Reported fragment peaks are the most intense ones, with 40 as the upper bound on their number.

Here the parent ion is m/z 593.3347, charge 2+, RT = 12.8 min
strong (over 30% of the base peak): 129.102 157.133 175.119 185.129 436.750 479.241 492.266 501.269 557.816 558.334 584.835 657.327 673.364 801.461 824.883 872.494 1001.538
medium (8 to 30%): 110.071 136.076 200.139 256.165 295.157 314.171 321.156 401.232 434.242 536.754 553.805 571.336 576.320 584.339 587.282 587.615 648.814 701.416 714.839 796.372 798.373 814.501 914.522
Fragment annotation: 157.133 is a2, 185.129 is b2, 200.139 is internal AK, 256.165 is internal AAL, 314.171 is b3, 401.232 is y8^2, 436.750 is y9^2, 492.266 is y10-H2O^2, 501.269 is y10^2, 557.816 is y11^2, 558.334 is y6, 673.364 is y7, 801.461 is y8, 872.494 is y9, 1001.538 is y10
Candidate sequences:
1. AIEAKDGAALRA (prob. 99%)
Mods: none | Calculated monoisotopic mass: 1184.6513 Da | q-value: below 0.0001 | Protein match: Large ribosomal subunit protein bL20 (rplT, B2ULJ1) | Position in protein: 116-127 | Taxon: Akkermansia muciniphila | Precursor neutral mass: 1184.655 Da

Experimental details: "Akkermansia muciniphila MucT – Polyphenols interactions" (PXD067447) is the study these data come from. This sample is of Akkermansia muciniphila ATCC BAA-835 origin. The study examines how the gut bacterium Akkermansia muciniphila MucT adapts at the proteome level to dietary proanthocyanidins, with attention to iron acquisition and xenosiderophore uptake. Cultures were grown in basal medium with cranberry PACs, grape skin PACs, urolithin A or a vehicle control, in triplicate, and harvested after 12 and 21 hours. Experimental condition: strain: MucT (ATCC BAA-835); material: cells; medium: basal medium; treatment: vehicle control; time: 12 h. Digestion enzyme: trypsin. Fragment spectra were generated by HCD and measured on Orbitrap Exploris 480.